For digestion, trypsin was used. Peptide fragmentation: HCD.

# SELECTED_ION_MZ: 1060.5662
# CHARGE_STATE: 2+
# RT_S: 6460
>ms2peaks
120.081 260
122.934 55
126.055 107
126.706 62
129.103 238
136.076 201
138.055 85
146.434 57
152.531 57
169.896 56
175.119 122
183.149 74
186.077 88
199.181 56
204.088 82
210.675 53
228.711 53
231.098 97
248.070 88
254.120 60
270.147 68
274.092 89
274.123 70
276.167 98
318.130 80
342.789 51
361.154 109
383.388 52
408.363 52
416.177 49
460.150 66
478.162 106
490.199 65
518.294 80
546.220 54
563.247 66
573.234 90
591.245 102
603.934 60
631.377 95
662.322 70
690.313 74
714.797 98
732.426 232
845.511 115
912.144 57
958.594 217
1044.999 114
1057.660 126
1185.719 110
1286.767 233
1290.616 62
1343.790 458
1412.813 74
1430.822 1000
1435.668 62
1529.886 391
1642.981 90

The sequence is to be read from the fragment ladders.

Precursor: m/z 1060.5662; charge: 2+; neutral mass: 2119.118 Da.

y series, read from the C-terminus, starting from water plus a proton (19.018):
y1 175.119: +156.101 = R
y2 276.167: +101.048 = T
y4 518.294: +242.127 = possibly E + L/I, or K + N
y5 631.377: +113.083 = L/I
y6 732.426: +101.049 = T
y7 845.511: +113.085 = L/I
y8 958.594: +113.083 = L/I
y9 1057.660: +99.066 = V
y10 1185.719: +128.059 = Q
y11 1286.767: +101.048 = T
y12 1343.790: +57.023 = G
y13 1430.822: +87.032 = S
y14 1529.886: +99.064 = V
y15 1642.981: +113.095 = L/I
The whole peptide (MH+) lies 477.14 above the last y ion, matching a gap of unknown composition

b series, reading in from the N-terminus, initial value a proton (1.007):
b2 231.098: +230.091 = possibly E + T, or M + V
b3 318.130: +87.032 = S
b4 478.162: +160.032 = C(+57.02)
b5 591.245: +113.083 = L/I
b6 690.313: +99.068 = V

So far the sequence reads <gap 230.091>SC(cam)LVSGTQVLLTL<gap 242.127>TR, with masses in place of the unread parts. Leu and Ile weigh the same, so both are written L.

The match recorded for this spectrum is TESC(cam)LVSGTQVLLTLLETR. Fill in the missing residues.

The gap of 230.091 is TE, calculated 230.090.
The gap of 242.127 is LE, calculated 242.127.
Peptide mass: 2119.119 Da (calculated).

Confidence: near certain
Fragment assignments:
| m/z | ion |
|---|---|
| 175.119 | y1 |
| 276.167 | y2 |
| 518.294 | y4 |
| 631.377 | y5 |
| 732.426 | y6 |
| 845.511 | y7 |
| 958.594 | y8 |
| 1057.660 | y9 |
| 1185.719 | y10 |
| 1286.767 | y11 |
| 1343.790 | y12 |
| 1430.822 | y13 |
| 1529.886 | y14 |
| 1642.981 | y15 |
| 231.098 | b2 |
| 318.130 | b3 |
| 478.162 | b4 |
| 591.245 | b5 |
| 690.313 | b6 |
| 1412.813 | y13-H2O |
| 460.150 | b4-H2O |
| 573.234 | b5-H2O |
| 563.247 | a5 |
| 662.322 | a6 |
| 248.070 | int. SC(cam) |
| 274.123 | int. C(cam)L |
| 361.154 | int. SC(cam)L |
| 490.199 | int. ESC(cam)L |